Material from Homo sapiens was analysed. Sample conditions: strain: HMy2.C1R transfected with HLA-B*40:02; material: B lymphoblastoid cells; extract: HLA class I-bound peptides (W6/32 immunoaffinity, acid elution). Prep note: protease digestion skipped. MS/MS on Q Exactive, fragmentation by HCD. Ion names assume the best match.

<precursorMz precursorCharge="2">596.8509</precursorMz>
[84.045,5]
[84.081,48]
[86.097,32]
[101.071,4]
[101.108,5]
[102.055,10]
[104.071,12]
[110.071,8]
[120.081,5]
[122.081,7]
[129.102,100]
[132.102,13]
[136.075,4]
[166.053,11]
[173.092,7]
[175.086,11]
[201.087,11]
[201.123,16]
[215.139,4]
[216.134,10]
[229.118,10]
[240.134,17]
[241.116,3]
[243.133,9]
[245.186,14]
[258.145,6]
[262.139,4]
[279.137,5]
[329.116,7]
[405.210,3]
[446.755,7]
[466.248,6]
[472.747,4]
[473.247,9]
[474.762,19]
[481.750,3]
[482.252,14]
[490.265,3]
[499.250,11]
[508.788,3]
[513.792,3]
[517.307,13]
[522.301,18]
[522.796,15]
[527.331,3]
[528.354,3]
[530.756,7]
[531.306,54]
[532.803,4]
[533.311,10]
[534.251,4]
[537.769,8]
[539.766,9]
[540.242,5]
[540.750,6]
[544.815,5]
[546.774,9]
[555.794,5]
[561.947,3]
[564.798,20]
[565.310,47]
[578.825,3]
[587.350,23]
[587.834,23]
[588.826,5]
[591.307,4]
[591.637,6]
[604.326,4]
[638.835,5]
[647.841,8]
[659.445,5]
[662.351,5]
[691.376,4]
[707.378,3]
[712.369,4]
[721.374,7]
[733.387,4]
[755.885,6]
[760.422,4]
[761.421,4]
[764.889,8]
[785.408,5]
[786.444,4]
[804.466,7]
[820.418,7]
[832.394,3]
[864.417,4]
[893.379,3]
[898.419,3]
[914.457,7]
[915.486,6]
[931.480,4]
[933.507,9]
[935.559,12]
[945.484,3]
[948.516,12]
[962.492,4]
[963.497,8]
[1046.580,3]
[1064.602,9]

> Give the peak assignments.
| m/z | ion |
|---|---|
| 84.045 | immonium E-H2O |
| 84.081 | immonium K-NH3 |
| 86.097 | immonium L/I |
| 101.108 | a1 |
| 102.055 | immonium E |
| 120.081 | immonium F |
| 132.102 | y1 |
| 240.134 | b2-H2O |
| 241.116 | b2-NH3 |
| 245.186 | y2 |
| 258.145 | b2 |
| 405.210 | b3 |
| 466.248 | b8-NH3^2+ |
| 474.762 | b8^2+ |
| 522.301 | b9-H2O^2+ |
| 531.306 | b9^2+ |
| 532.803 | y9^2+ |
| 534.251 | b4 |
| 659.445 | y6 |
| 662.351 | b5 |
| 733.387 | b6 |
| 820.418 | b7 |
| 931.480 | b8-NH3 |
| 935.559 | y8 |
| 948.516 | b8 |
| 1046.580 | y9-H2O |
| 1064.602 | y9 |

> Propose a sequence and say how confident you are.
KEFEKASKIL, firm

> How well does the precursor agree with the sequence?
Computed m/z 596.8504, giving +0.8 ppm error.

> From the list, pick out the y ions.
y1, y2, y6, y8 and y9.

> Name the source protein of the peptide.
Telomeric repeat-binding factor 2 (TERF2, Q15554), residues 211 to 220.

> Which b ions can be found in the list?
b2, b3, b4, b5, b6, b7, b8 and b9.